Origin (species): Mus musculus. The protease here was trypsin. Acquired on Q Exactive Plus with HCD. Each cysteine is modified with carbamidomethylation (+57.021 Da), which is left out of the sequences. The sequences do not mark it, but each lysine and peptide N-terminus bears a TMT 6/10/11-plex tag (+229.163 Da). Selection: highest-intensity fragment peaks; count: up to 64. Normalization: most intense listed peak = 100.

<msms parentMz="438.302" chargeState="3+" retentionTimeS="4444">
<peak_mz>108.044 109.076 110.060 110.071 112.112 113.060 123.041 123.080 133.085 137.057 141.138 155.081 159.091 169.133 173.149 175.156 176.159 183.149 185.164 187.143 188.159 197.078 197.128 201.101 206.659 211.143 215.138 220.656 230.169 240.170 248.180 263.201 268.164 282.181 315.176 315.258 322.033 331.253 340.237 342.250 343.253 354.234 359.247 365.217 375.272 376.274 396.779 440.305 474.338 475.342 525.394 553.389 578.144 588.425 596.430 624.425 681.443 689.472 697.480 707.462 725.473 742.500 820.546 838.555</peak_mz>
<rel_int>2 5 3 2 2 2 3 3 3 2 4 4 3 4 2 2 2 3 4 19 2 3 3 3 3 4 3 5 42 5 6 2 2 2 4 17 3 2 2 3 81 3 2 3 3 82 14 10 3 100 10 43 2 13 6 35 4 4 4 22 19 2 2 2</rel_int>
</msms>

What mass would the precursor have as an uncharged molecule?
1311.884 Da, obtained as 3 × (m/z − 1.00728).

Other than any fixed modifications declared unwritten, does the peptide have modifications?
No reportable modification.

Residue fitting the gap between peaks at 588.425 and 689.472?
A gap of 101.047 fits threonine (T), residue mass 101.048.

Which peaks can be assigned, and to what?
376.274: y1 +K | 475.342: y2 +V | 588.425: y3 +I | 689.472: y4 +T | 343.253: b1 +L | 440.305: b2 +P | 553.389: b3 +L | 624.425: b4 +A | 725.473: b5 +T | 838.555: b6 +I | 359.247: y1-NH3 | 742.500: y5-H2O | 707.462: b5-H2O | 820.546: b6-H2O | 315.258: a1 | 525.394: a3 | 596.430: a4 | 697.480: a5 | 183.149: PL-CO internal | 187.143: TI-CO internal | 197.128: TI-H2O internal | 211.143: PL internal | 215.138: TI internal | 282.181: PLA internal | 230.169: intact tag

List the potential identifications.
* LPLATIVK - 99%